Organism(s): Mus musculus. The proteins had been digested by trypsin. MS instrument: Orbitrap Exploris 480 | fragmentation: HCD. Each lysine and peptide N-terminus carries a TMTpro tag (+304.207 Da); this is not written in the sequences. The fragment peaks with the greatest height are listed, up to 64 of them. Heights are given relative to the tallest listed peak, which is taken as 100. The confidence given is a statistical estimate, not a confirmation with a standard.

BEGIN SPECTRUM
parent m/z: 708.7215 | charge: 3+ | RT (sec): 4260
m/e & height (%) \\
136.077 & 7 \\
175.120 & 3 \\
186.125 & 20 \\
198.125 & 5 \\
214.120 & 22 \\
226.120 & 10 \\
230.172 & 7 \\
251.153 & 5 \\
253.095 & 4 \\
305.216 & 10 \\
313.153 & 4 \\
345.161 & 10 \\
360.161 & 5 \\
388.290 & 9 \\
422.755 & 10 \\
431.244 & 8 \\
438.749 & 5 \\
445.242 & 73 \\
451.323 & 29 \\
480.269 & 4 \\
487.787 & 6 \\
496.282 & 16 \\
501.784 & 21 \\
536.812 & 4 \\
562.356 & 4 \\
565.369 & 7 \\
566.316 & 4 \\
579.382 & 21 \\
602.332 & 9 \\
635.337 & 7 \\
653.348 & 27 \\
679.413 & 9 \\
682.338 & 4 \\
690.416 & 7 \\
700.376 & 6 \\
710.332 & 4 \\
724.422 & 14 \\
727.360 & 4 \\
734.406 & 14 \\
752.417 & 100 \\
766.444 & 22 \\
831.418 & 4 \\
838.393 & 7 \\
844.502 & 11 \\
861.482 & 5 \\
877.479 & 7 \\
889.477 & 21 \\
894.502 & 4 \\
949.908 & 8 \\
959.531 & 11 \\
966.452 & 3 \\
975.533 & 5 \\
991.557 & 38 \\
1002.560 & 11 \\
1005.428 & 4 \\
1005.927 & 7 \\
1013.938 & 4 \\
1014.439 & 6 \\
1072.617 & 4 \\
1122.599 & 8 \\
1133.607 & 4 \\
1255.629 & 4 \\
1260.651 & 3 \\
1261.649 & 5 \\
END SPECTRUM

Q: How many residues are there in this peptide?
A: Length: 14 residues.

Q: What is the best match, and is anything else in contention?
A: SSSSVHLMPQSNNK
Match confidence: firm, 99%

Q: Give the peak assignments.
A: 198.13 (int. PQ-CO), 226.12 (int. PQ), 251.15 (int. HL), 305.22 (cleaved tag), 313.15 (int. PQS), 438.75 (y5-H2O²⁺), 445.24 (b6²⁺), 451.32 (y1), 496.28 (y6²⁺), 501.78 (b7²⁺), 565.37 (y2), 566.32 (b3), 635.34 (b4-H2O), 653.35 (b4), 679.41 (y3), 724.42 (a5), 734.41 (b5-H2O), 752.42 (b5), 766.44 (y4), 861.48 (a6), 877.48 (y5-NH3), 889.48 (b6), 894.50 (y5), 991.56 (y6), 1002.56 (b7), 1122.60 (y7), 1133.61 (b8)

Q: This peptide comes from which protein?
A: Calcium/calmodulin-dependent protein kinase type II subunit gamma (Camk2g, Q923T9), residues 334 to 347.

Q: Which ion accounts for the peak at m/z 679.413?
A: The signal at m/z 679.413 is annotated y3: the last 3 residues (NNK), charge 1+.